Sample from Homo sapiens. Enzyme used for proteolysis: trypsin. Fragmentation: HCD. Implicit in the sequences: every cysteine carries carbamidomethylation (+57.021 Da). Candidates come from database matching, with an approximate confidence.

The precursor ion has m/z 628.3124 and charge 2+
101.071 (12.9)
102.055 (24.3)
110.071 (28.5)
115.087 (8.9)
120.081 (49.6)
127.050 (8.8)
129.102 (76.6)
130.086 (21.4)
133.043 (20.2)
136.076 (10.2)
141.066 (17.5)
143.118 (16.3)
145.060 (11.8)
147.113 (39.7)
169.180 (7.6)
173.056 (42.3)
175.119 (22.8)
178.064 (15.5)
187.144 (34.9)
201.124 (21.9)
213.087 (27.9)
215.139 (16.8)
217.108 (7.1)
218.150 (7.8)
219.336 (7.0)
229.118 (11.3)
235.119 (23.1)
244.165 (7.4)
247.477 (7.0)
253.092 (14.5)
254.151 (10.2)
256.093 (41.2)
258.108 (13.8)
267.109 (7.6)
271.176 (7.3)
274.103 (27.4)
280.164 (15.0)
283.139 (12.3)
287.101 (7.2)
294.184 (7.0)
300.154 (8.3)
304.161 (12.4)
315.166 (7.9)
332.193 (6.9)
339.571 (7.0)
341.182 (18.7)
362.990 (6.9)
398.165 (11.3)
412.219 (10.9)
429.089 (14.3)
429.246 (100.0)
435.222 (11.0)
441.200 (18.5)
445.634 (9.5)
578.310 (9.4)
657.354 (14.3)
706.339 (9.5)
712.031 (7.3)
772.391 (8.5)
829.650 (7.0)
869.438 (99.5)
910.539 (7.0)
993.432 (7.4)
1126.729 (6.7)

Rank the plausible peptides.
(+43.01)-ETIPDIDPNAK (confidence 0.99)

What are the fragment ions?
429.246 (y4), 869.438 (y8), 129.102 (y1-H2O), 173.056 (b1), 256.093 (b2-H2O), 147.113 (y1), 274.103 (b2), 102.055 (imm E), 201.124 (y2-NH3), 130.086 (y1-NH3), 441.200 (internal PDID), 657.354 (y6), 283.139 (internal PNA), 145.060 (a1), 398.165 (internal DPNA), 435.222 (y8 2+), 412.219 (y4-NH3), 772.391 (y7), 315.166 (y3-NH3), 218.150 (y2), 332.193 (y3)